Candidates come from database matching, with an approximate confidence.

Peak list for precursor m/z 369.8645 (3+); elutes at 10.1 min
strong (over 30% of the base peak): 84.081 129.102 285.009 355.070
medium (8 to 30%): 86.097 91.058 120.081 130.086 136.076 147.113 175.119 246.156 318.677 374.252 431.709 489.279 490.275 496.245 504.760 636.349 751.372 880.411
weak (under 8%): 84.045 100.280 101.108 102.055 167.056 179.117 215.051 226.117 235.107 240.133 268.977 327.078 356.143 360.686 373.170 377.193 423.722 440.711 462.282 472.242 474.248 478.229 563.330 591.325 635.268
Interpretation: VKEN[+0.9840]FDKAR
Reliability: 99%
Chemical formula: C48H78N14O16
Precursor mass error: -0.3 ppm
Matched intensity: 46%
Cleavages seen: 8 of 8
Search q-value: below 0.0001
Protein's organism: Homo sapiens
Measured neutral mass: 1106.572 Da
Stretches of unproven order: none
Labelled peaks: 84.081 K-NH3 immonium, 374.252 y3, 175.119 y1, 246.156 y2, 120.081 F immonium, 504.760 y8++, 880.411 y7, 489.279 y4, 431.709 y7-H2O++, 751.372 y6, 636.349 y5, 496.245 y8-NH3++, 318.677 y5++, 440.711 y7++, 472.242 b4, 373.170 int KEN[+0.9840], 84.045 E-H2O immonium, 102.055 E immonium, 101.108 K immonium, 179.117 y3-NH3++

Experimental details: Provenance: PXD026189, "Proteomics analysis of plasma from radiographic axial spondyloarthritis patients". Taxonomy: Homo sapiens. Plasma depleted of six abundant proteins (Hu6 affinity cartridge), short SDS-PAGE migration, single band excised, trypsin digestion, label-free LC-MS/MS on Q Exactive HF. Experimental condition: material: depleted plasma; treatment: adalimumab; clinical group: axial spondyloarthritis, non-responder. The digest was prepared with trypsin. Run on Q Exactive HF.